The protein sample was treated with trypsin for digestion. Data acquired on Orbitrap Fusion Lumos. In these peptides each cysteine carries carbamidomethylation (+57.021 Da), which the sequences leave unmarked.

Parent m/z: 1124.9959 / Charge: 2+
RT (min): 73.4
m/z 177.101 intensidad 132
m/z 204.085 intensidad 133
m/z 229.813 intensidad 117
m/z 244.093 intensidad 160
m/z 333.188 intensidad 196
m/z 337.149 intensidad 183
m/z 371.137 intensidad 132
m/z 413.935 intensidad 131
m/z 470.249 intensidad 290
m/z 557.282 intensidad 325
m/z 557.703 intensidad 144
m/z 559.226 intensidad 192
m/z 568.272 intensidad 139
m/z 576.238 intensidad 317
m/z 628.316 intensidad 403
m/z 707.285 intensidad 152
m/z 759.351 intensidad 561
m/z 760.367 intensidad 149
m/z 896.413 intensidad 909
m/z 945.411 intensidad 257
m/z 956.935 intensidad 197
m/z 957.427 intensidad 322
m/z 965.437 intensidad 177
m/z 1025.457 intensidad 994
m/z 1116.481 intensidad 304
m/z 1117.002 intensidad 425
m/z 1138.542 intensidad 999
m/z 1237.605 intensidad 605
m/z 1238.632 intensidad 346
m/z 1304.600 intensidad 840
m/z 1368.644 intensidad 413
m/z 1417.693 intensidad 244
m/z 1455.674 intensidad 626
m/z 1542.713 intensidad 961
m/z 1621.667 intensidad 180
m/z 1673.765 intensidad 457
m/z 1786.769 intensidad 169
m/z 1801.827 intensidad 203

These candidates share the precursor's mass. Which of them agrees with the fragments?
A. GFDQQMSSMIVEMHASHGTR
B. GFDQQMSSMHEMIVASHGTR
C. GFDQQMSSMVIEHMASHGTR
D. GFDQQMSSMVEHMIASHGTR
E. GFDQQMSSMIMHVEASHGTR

Answer: C

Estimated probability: 99%
Fragment assignments: 1138.542 = y10, 1025.457 = y9, 1542.713 = y14, 896.413 = y8, 1455.674 = y13, 1237.605 = y11, 759.351 = y7, 1673.765 = y15, 1368.644 = y12, 628.316 = y6, 557.282 = y5, 576.238 = b5, 1116.481 = parent-NH3 2+, 470.249 = y4, 1801.827 = y16, 956.935 = y17-NH3 2+, 333.188 = y3, 1621.667 = b14, 965.437 = y17 2+, 244.093 = DQ internal, 707.285 = b6, 177.101 = a2